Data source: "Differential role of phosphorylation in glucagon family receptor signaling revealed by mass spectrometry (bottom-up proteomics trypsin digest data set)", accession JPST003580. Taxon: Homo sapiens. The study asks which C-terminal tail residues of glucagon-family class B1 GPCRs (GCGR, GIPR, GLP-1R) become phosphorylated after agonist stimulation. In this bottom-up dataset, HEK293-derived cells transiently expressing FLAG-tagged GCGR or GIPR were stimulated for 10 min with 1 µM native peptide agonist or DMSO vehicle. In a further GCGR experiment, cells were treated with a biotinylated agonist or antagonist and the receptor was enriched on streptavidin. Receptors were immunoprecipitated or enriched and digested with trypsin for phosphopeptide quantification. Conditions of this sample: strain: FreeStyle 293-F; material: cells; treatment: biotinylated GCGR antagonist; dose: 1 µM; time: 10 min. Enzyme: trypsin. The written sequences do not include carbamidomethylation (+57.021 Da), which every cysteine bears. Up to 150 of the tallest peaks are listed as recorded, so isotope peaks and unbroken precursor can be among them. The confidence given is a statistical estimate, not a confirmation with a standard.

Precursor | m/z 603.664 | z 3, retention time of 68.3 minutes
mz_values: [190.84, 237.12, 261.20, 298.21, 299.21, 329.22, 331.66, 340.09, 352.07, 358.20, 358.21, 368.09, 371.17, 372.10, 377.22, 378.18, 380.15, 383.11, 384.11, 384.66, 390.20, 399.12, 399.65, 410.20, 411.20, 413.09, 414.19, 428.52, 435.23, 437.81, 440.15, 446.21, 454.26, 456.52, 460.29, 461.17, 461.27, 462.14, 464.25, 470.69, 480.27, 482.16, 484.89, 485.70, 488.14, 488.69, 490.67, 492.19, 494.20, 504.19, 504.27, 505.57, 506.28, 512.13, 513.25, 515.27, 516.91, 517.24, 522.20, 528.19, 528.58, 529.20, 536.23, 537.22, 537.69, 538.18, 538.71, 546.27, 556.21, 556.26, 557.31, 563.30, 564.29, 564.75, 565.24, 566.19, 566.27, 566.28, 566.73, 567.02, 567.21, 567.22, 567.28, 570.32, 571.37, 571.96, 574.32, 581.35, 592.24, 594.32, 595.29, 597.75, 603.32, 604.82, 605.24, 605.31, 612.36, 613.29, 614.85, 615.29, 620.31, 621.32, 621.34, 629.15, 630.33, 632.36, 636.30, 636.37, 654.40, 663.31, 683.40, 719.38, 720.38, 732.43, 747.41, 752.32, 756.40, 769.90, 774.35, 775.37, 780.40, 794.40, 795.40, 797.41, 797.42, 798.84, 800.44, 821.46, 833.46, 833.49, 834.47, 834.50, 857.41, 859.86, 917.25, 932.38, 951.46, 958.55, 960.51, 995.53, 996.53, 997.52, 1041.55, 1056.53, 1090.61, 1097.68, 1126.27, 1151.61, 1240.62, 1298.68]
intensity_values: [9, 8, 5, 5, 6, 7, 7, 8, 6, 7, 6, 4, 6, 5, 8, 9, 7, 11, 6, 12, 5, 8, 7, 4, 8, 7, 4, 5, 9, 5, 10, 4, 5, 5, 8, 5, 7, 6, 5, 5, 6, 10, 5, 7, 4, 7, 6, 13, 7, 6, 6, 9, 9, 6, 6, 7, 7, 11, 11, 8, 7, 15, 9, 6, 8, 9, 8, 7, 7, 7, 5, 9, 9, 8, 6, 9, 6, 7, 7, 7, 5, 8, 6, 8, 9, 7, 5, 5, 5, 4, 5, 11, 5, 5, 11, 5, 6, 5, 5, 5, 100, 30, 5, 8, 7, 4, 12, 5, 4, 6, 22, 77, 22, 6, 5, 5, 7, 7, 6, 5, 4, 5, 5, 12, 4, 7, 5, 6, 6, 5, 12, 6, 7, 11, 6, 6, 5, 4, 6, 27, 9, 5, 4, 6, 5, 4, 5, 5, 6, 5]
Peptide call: AIIASNIMYIVGQYPR, 99%
Mods: none; Formula: C83H133N21O22S; From protein: Exportin-1 (XPO1, O14980); Precursor neutral mass: 1807.970 Da
Annotated peaks:
298.21: b3
435.23: y3
446.21: internal SNIM
546.27: y4-NH3
570.32: b6
620.31: y5
621.32: y5 iso1
683.40: b7
719.38: y6
720.38: y6 iso1
756.40: y13++
797.41: b8-NH3
995.53: y8
996.53: y8 iso1
997.52: y8 iso2
1090.61: b10